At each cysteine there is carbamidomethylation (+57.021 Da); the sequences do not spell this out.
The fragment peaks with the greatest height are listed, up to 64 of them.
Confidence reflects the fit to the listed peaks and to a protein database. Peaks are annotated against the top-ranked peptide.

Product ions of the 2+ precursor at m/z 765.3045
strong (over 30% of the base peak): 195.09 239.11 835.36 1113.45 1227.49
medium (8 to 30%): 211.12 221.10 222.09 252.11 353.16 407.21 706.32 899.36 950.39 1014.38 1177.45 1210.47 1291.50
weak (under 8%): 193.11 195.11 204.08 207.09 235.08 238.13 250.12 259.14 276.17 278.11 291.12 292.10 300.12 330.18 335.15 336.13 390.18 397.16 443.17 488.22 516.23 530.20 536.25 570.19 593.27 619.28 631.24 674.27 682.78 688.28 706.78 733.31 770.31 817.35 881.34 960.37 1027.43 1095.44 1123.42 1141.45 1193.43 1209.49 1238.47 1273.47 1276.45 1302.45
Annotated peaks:
m/z 276.17: y2
m/z 407.21: y3
m/z 536.25: y4
m/z 770.31: y6
m/z 899.36: y7
m/z 1014.38: y8
m/z 1177.45: y9
m/z 1291.50: y10
m/z 239.11: b2
m/z 353.16: b3
m/z 516.23: b4
m/z 631.24: b5
m/z 259.14: y2-NH3
m/z 390.18: y3-NH3
m/z 619.28: y5-CH4SO
m/z 706.32: y6-CH4SO
m/z 835.36: y7-CH4SO
m/z 881.34: y7-H2O
m/z 950.39: y8-CH4SO
m/z 1113.45: y9-CH4SO
m/z 1227.49: y10-CH4SO
m/z 1273.47: y10-H2O
m/z 221.10: b2-H2O
m/z 335.15: b3-H2O
m/z 336.13: b3-NH3
m/z 211.12: a2
m/z 488.22: a4
m/z 530.20: int(HNYD)
What it could be:
- THNYDESM[Oxidation]EMTR 0.99
Chemical formula: C60H92N18O25S2
Monoisotopic mass: 1528.5922 Da
Mass error: +1.4 ppm
Intensity explained: 70%
Bonds covered: 8 of 11
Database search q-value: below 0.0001
Protein: Trichohyalin-plectin-homology domain-containing protein (LMXM_36_4910, E9ATS5)
Measured neutral mass: 1528.594 Da
Residues whose order the peaks leave open: T1-H2, S7-M8, T11-R12

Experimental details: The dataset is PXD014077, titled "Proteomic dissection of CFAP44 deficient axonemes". The sample originates from Leishmania mexicana MHOM/GT/2001/U1103. Sample details: strain: MHOM/GT/2001/U1103 Cas9 T7; material: flagellar skeletons (axonemes) of promastigotes; genotype: parental (Cas9 T7); extract: detergent- and salt-insoluble flagellar skeleton fraction. Proteins were digested with trypsin. Peptides were fragmented with HCD and the spectra were recorded on Q Exactive.